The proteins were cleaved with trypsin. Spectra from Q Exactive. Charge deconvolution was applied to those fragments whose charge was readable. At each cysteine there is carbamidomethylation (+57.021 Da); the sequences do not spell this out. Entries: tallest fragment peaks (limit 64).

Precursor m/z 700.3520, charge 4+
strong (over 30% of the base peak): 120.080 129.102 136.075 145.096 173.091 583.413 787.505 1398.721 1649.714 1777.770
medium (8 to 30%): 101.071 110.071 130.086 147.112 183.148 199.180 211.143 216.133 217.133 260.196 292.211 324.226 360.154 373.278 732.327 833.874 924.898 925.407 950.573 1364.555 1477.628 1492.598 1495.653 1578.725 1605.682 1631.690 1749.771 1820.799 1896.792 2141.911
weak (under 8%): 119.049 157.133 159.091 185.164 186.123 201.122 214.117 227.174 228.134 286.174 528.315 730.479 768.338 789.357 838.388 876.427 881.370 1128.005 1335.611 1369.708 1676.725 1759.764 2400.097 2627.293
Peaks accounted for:
- 101.071: imm. Q
- 110.071: imm. H
- 120.080: imm. F
- 129.102: y1-H2O
- 130.086: y1-NH3
- 136.075: imm. Y
- 145.096: a2
- 147.112: y1
- 173.091: b2
- 183.148: internal-PL-CO
- 199.180: internal-IL-CO
- 211.143: internal-PL
- 227.174: internal-IL
- 228.134: internal-LN
- 260.196: y2
- 286.174: b3
- 292.211: y5 2+
- 324.226: internal-PLL
- 373.278: y3
- 583.413: y5
- 730.479: y6
- 732.327: b12 2+
- 787.505: y7
- 924.898: b16 2+
- 925.407: b16 2+ iso1
- 950.573: y8
- 1335.611: b11
- 1631.690: b14-H2O
- 1649.714: b14
- 1749.771: a15
- 1759.764: b15-H2O
- 1777.770: b15
- 2400.097: y20
Leading candidate: TAILNQHENYLQADQAYGFPLLIK plus a calcium ion in place of two protons (+37.947 Da), site not determined
Posterior probability: 0.90
Neutral mass: 2797.379 Da